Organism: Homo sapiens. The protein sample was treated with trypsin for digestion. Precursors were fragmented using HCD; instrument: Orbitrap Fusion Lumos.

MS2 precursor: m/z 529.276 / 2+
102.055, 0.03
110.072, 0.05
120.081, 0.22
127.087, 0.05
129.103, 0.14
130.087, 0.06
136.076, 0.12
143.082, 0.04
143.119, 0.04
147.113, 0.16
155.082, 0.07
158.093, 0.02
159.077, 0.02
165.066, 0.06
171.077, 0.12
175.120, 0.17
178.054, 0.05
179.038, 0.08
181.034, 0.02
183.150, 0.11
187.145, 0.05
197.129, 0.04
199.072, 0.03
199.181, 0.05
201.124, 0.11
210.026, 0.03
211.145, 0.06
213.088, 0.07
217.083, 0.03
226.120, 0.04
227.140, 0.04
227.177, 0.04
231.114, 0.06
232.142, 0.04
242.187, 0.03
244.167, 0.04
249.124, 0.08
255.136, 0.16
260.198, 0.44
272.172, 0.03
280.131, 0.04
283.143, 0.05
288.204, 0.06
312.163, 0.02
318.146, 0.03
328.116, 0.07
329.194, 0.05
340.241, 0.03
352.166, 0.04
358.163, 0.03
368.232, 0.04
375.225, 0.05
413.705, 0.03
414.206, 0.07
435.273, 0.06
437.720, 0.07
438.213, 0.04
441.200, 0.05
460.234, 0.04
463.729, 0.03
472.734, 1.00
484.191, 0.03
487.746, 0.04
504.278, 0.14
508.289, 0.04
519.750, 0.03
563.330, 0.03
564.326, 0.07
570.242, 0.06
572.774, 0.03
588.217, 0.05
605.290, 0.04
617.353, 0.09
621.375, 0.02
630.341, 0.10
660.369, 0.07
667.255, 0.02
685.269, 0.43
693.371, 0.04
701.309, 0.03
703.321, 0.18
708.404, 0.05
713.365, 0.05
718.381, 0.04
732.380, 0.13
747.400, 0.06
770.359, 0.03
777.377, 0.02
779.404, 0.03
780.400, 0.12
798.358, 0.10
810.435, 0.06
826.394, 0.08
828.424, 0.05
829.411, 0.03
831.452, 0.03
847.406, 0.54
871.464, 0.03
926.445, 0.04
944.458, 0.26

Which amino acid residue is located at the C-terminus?
Residue: lysine (K).

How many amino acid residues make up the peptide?
Number of residues: 9.

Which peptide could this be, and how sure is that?
LPN[+0.9840]DLEDLK [very high]

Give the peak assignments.
102.055: imm E, 129.103: y1-H2O, 130.087: y1-NH3, 147.113: y1, 183.150: a2, 211.145: b2, 242.187: y2-H2O, 260.198: y2, 328.116: internal PN[+0.9840]D, 358.163: internal DLE, 375.225: y3, 441.200: b4, 463.729: y8-H2O++, 472.734: y8++, 570.242: internal PN[+0.9840]DLE, 617.353: y5, 685.269: internal PN[+0.9840]DLED, 732.380: y6, 770.359: a7, 798.358: b7, 847.406: y7, 926.445: y8-H2O, 944.458: y8